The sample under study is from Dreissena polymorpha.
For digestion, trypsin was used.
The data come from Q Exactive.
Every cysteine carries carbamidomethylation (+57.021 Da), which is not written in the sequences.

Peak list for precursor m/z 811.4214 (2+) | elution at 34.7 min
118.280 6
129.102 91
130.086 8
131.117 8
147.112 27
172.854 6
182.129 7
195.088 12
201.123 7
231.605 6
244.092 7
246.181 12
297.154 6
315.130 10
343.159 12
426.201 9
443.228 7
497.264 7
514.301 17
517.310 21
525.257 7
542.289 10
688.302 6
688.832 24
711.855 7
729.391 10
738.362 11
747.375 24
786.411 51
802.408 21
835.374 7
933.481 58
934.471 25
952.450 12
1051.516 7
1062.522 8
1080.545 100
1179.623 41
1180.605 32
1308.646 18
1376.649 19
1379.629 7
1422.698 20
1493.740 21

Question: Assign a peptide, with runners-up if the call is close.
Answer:
1. KANEVFFGPDRDVK (prob. 0.99)

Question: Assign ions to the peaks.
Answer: y1-H2O+ 129.102; y1-NH3+ 130.086; y1+ 147.112; b2-H2O+ 182.129; int. NE 244.092; y2+ 246.181; b3-NH3+ 297.154; int. ANE 315.130; int. NEV 343.159; b4-NH3+ 426.201; b4+ 443.228; a5+ 514.301; y4+ 517.310; b5-NH3+ 525.257; b5+ 542.289; b12++ 688.832; y12++ 711.855; y6+ 729.391; b13++ 738.362; y13++ 747.375; y7+ 786.411; precursor-H2O++ 802.408; y8+ 933.481; y9-H2O+ 1062.522; y9+ 1080.545; y10+ 1179.623; y11+ 1308.646; b12+ 1376.649; y12+ 1422.698; y13+ 1493.740

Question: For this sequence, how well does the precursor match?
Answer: Calc. m/z 811.4203, error +1.4 ppm.

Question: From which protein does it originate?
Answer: Uncharacterized protein (DPMN_044579, A0A9D4HYY8), residues 67 to 80.